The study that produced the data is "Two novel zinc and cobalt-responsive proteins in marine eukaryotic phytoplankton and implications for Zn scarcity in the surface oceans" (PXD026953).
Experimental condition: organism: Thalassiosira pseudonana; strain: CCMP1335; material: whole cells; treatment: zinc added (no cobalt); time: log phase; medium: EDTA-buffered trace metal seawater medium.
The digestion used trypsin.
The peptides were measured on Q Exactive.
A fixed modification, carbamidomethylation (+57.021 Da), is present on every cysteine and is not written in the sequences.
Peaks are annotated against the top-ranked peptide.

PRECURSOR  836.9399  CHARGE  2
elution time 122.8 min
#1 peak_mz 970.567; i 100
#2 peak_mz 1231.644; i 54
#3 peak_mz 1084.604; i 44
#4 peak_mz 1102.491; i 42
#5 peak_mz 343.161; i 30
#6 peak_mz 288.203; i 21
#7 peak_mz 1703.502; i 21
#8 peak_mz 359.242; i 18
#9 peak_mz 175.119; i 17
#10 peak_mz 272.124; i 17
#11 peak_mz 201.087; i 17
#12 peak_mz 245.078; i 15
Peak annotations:
m/z 175.12: y1
m/z 201.09: b2
m/z 272.12: b3
m/z 288.20: y2
m/z 343.16: b4
m/z 359.24: y3
m/z 970.57: y9
m/z 1084.60: y10
m/z 1231.64: y11
Sequence: AEAAVM[Oxidation]NPSSNILALR, probability 0.99
Calculated monoisotopic mass: 1671.8614 Da; Backbone bonds with an ion: 9 of 15; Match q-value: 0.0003; Protein: Clathrin heavy chain (CHC, B8C8U9); Precursor neutral mass: 1671.865 Da; Residues the ladder does not order: A1-E2, P8-L13